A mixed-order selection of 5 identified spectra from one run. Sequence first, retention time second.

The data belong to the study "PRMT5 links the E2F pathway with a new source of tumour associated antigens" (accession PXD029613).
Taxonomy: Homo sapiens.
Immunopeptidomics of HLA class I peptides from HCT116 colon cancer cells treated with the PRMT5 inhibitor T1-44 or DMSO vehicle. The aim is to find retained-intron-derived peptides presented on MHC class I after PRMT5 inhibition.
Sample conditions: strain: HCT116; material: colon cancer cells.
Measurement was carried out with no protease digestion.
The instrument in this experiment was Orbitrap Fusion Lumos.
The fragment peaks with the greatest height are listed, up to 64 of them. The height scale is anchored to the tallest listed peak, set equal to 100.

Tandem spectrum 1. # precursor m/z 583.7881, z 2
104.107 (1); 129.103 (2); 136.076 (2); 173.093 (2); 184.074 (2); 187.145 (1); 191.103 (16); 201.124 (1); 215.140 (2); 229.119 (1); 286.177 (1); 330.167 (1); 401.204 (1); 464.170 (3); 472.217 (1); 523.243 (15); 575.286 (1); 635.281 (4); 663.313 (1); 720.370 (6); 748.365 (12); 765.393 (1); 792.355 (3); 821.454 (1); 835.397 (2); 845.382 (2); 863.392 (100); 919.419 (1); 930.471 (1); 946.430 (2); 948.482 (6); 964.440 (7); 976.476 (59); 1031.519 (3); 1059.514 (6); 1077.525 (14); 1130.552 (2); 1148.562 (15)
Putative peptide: AERDYLDLTA
How sure: 0.99
Annotation:
136.076 → imm. Y
173.093 → a2
187.145 → internal-LT-CO
191.103 → y2
201.124 → internal-LD-CO
215.140 → internal-LT
229.119 → internal-LD
286.177 → y3-H2O
330.167 → internal-DLT
401.204 → y4-H2O
472.217 → b4
635.281 → b5
720.370 → a6
748.365 → b6
835.397 → a7
845.382 → b7-H2O
863.392 → b7
948.482 → y8-H2O
976.476 → b8
1059.514 → b9-H2O
1077.525 → b9
RT: 59.8 min

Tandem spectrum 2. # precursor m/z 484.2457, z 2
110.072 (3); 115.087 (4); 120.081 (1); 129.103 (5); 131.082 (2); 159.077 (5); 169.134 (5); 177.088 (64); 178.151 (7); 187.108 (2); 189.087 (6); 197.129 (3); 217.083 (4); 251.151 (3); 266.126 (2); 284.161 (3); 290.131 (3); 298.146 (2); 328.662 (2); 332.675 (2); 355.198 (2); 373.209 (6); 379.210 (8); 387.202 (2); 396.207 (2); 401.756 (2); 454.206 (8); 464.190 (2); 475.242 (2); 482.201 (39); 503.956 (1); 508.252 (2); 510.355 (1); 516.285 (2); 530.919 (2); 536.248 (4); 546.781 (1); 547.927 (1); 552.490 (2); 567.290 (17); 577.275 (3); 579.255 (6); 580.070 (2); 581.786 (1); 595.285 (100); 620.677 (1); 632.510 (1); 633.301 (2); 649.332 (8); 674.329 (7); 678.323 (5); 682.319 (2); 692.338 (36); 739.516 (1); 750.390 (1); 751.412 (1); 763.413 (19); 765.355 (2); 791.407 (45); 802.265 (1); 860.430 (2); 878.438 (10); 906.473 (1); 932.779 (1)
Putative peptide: SEQHIPVSA
How sure: 0.99
Annotation:
110.072 → imm. H
159.077 → y2-H2O
169.134 → internal-PV-CO
177.088 → y2
187.108 → internal-VS
189.087 → a2
197.129 → internal-PV
217.083 → b2
251.151 → internal-HI
266.126 → internal-QH
284.161 → internal-PVS
298.146 → b5++
355.198 → y4-H2O
373.209 → y4
379.210 → internal-QHI
387.202 → b7-H2O++
396.207 → b7++
454.206 → a4
464.190 → b4-H2O
475.242 → prec-H2O++
482.201 → b4
508.252 → internal-EQHI
567.290 → a5
577.275 → b5-H2O
595.285 → b5
674.329 → b6-H2O
692.338 → b6
751.412 → y7
763.413 → a7
791.407 → b7
860.430 → b8-H2O
878.438 → b8
RT: 37.1 min

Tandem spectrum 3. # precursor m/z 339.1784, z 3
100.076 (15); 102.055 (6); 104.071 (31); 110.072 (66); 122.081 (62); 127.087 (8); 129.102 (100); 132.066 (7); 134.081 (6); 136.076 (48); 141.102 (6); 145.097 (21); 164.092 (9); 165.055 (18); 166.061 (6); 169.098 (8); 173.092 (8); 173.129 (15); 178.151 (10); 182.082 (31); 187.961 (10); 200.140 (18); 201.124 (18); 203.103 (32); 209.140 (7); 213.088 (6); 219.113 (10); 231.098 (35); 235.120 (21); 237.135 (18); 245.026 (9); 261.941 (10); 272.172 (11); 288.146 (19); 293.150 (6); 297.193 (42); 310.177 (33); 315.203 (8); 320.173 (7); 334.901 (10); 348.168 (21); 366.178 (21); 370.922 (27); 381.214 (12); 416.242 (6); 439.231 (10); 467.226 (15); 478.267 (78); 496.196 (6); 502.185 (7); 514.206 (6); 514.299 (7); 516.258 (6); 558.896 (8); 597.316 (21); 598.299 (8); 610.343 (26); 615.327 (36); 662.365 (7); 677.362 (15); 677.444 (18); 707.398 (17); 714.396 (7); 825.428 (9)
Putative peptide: ATEVHPAKY
How sure: 0.99
Annotation:
102.055 → imm. E
110.072 → imm. H
136.076 → imm. Y
145.097 → a2
173.092 → b2
182.082 → y1
293.150 → y2-NH3
297.193 → internal-PAK
310.177 → y2
348.168 → internal-EVH-H2O
366.178 → internal-EVH
381.214 → y3
467.226 → internal-TEVH
478.267 → y4
598.299 → y5-NH3
615.327 → y5
714.396 → y6
825.428 → y7-H2O
RT: 26.9 min

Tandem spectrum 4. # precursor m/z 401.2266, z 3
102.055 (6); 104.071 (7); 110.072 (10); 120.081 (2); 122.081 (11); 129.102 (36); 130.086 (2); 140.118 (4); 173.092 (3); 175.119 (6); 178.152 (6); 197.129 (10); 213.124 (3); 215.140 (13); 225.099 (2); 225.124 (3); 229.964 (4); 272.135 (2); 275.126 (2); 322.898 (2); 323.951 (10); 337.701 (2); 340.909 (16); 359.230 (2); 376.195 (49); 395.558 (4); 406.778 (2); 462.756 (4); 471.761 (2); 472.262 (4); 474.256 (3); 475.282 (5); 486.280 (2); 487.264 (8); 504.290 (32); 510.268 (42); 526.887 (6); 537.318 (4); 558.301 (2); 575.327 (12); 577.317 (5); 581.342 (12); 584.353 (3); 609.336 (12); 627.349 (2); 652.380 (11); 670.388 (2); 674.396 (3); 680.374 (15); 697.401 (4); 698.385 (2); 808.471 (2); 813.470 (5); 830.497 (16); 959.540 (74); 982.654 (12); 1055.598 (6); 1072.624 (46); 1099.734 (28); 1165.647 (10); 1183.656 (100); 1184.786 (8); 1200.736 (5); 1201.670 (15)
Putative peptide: ELERVAKSNR
How sure: 0.99
Annotation:
102.055 → a1
175.119 → y1
215.140 → a2
225.124 → b2-H2O
272.135 → y2-NH3
337.701 → y6++
376.195 → y3
471.761 → y8-NH3++
486.280 → y4-H2O
487.264 → y4-NH3
504.290 → y4
510.268 → b4-H2O
558.301 → y5-NH3
575.327 → y5
609.336 → b5-H2O
627.349 → b5
670.388 → a6
674.396 → y6
680.374 → b6-H2O
698.385 → b6
808.471 → b7-H2O
813.470 → y7-NH3
830.497 → y7
959.540 → y8
1055.598 → y9-NH3
1072.624 → y9
1201.670 → prec
RT: 23.2 min

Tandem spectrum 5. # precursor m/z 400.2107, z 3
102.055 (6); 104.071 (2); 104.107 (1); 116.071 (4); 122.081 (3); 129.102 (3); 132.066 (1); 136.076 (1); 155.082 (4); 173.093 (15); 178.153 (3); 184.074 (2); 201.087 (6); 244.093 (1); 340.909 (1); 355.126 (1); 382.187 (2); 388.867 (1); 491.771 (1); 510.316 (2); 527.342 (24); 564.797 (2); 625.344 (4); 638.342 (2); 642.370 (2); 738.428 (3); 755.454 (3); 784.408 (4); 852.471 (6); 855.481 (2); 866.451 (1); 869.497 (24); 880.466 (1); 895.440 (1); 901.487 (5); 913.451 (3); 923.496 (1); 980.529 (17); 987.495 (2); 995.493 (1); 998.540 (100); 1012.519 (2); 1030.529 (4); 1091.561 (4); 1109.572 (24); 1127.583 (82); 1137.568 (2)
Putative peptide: AEENLDRRVP
How sure: 0.99
Annotation:
102.055 → imm. E
116.071 → y1
173.093 → a2
201.087 → b2
244.093 → internal-EN
510.316 → y4-NH3
527.342 → y4
625.344 → y5-NH3
642.370 → y5
738.428 → y6-NH3
755.454 → y6
852.471 → y7-NH3
869.497 → y7
980.529 → y8-H2O
998.540 → y8
1109.572 → y9-H2O
1127.583 → y9
RT: 33.4 min